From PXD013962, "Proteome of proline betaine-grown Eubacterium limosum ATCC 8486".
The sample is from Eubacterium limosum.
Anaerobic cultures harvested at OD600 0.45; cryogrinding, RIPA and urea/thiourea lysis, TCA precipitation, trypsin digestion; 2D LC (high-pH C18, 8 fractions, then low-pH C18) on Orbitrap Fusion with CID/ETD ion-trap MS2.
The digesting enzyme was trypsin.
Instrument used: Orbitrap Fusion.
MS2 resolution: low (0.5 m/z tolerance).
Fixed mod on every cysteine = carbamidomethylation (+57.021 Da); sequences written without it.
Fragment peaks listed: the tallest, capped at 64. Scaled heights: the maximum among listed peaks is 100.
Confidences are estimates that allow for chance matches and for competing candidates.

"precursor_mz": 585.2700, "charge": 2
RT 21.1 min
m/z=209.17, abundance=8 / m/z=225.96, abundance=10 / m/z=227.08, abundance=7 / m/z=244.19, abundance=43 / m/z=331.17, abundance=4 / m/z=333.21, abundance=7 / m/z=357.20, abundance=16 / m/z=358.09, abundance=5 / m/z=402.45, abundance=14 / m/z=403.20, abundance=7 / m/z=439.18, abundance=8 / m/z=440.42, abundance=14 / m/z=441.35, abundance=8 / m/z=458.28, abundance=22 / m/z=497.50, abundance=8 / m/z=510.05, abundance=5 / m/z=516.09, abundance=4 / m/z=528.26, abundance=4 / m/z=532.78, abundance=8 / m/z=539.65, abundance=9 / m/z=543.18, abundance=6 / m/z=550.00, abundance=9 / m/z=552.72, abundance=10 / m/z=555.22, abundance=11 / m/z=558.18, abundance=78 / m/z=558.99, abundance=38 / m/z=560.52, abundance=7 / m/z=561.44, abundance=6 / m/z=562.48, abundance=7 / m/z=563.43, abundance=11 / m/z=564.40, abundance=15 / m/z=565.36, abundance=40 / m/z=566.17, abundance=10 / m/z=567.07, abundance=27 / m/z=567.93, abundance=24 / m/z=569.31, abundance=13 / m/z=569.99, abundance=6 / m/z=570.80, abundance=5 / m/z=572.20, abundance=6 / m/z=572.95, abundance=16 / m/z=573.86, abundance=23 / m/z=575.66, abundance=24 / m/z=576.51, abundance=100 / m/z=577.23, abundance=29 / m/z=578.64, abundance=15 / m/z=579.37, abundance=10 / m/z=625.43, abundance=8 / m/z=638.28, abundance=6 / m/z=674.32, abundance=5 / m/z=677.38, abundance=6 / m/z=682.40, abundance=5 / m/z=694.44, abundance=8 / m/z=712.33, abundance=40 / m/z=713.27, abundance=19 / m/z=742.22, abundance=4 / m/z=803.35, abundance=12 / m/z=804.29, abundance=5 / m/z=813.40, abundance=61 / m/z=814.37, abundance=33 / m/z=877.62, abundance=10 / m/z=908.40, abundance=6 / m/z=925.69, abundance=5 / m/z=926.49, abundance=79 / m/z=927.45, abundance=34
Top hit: DQLTSEYGEK
Estimated confidence: confident, 99%
Theoretical neutral mass: 1168.5248 Da
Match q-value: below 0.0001
Stretches of unproven order: D1-Q2, G8-K10
Fragment assignments:
333.21	y3
625.43	y5
712.33	y6
813.40	y7
926.49	y8
244.19	b2
357.20	b3
458.28	b4
674.32	b6
908.40	y8-H2O
528.26	b5-NH3
576.51	precursor-H2O 2+
358.09	b3 iso1
713.27	y6 iso1
814.37	y7 iso1
927.45	y8 iso1